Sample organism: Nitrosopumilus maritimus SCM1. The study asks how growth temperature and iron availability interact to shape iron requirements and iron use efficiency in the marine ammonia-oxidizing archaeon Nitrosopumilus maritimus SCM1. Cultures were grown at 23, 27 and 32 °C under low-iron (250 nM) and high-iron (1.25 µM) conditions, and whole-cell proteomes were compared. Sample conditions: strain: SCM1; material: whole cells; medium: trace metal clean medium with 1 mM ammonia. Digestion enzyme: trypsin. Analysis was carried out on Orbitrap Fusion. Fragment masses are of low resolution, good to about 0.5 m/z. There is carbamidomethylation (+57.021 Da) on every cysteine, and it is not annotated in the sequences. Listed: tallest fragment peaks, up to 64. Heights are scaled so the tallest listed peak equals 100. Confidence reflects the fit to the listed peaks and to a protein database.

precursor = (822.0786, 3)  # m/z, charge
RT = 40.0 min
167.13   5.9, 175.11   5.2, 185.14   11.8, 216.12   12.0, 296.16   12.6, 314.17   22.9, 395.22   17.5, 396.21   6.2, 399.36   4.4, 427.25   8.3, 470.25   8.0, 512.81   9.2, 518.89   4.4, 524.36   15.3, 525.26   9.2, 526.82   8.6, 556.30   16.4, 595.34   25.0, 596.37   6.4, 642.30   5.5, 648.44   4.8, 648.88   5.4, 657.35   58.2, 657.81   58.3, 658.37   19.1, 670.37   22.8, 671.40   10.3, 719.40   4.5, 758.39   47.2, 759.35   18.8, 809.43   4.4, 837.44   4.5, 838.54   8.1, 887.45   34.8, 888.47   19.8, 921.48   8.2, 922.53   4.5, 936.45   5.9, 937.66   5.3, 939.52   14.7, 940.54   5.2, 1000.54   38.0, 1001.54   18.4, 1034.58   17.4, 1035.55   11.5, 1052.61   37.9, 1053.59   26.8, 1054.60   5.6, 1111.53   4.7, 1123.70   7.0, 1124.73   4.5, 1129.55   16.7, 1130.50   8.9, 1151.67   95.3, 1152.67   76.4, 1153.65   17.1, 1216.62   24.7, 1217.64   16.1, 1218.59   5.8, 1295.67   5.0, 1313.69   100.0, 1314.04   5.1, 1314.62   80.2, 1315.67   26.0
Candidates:
* SQGFIHPATLVPSELEYAEGYR, 0.99
Mods: none
Monoisotopic mass: 2463.2070 Da
Intensity explained: 69%
Bonds covered: 15 of 21
Protein: Fructose-1,6-bisphosphate aldolase/phosphatase (fbp, A9A3J9)
Protein positions: 330-351
Protein's organism: Nitrosopumilus maritimus
Observed mass: 2463.214 Da
Ion assignments: 1313.69 -> y11 | 1151.67 -> b11 | 1152.67 -> b11 13C | 657.35 -> y11^2+ | 758.39 -> y6 | 1000.54 -> y8 | 1052.61 -> b10 | 887.45 -> y7 | 1053.59 -> b10 13C | 595.34 -> y5 | 1216.62 -> y10 | 670.37 -> b6 | 888.47 -> y7 13C | 759.35 -> y6 13C | 1001.54 -> y8 13C | 395.22 -> y3 | 1034.58 -> b10-H2O | 1129.55 -> y9 | 1217.64 -> y10 13C | 524.36 -> y4 | 939.52 -> b9 | 216.12 -> b2 | 671.40 -> b6 13C | 1130.50 -> y9 13C | 526.82 -> b10^2+ | 921.48 -> b9-H2O | 838.54 -> b8 | 470.25 -> b9^2+ | 596.37 -> y5 13C | 396.21 -> y3 13C | 175.11 -> y1 | 940.54 -> b9 13C | 1295.67 -> y11-H2O | 648.44 -> y11-H2O^2+ | 1111.53 -> y9-H2O